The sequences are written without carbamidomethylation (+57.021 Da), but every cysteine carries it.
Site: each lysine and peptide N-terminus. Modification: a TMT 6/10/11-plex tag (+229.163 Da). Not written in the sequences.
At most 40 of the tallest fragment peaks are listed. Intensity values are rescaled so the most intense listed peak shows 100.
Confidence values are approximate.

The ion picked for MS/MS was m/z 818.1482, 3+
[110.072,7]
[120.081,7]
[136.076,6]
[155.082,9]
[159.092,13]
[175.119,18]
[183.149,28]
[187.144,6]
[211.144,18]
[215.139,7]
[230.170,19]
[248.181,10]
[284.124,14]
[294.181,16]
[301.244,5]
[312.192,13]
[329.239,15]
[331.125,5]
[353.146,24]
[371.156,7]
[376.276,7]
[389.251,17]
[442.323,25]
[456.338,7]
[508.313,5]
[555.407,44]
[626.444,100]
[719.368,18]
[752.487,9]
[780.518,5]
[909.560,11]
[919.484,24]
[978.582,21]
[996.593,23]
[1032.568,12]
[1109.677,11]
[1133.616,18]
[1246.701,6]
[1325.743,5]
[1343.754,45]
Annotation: 175.12: y1+, 389.25: y3+, 719.37: y6+, 919.48: y8+, 1032.57: y9+, 1133.62: y10+, 1246.70: y11+, 1343.75: y12+, 329.24: b1+, 442.32: b2+, 555.41: b3+, 626.44: b4+, 780.52: b6+, 909.56: b7+, 996.59: b8+, 1109.68: b9+, 1325.74: y12-H2O+, 978.58: b8-H2O+, 301.24: a1+, 155.08: int(PG), 183.15: int(IP-CO), 187.14: int(LT-CO), 211.14: int(IP), 215.14: int(LT), 284.12: int(PGE), 294.18: int(PLT-H2O), 312.19: int(PLT), 331.13: int(SQD), 371.16: int(PGES), 230.17: cleaved tag
Suggested sequence: VLLAPGESIPLTLTVSQDLTR
Chance of being right: 99%
PTMs: only the fixed ones; Formula: C107[13C]4H191N26[15N]O34; Calculated monoisotopic mass: 2451.4151 Da; Mass error: +3.1 ppm; Cleavages seen: 15 of 20; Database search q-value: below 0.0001; Protein match: SLH domain-containing protein (sek0027, Q8GMR4); Protein's organism: Synechococcus elongatus; Measured neutral mass: 2451.423 Da

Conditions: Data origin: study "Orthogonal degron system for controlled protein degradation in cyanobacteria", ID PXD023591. Sample organism: Synechococcus elongatus PCC 7942 = FACHB-805. The study installs and optimizes an orthogonal degron system for inducible, controlled protein degradation in the cyanobacterium Synechococcus elongatus PCC 7942. Proteome-wide effects were assessed by TMT-labelled quantitative proteomics comparing uninduced cultures with cultures induced for 2 h and 4 h, three replicates each, all multiplexed in one run. Sample conditions: strain: PCC 7942; method: TMT labelling, nanoLC-MS/MS Q Exactive HF-X, HCD DDA; mixed conditions: uninduced, 2 h induced, 4 h induced degron system (3 replicates each). Proteins were proteolysed with trypsin.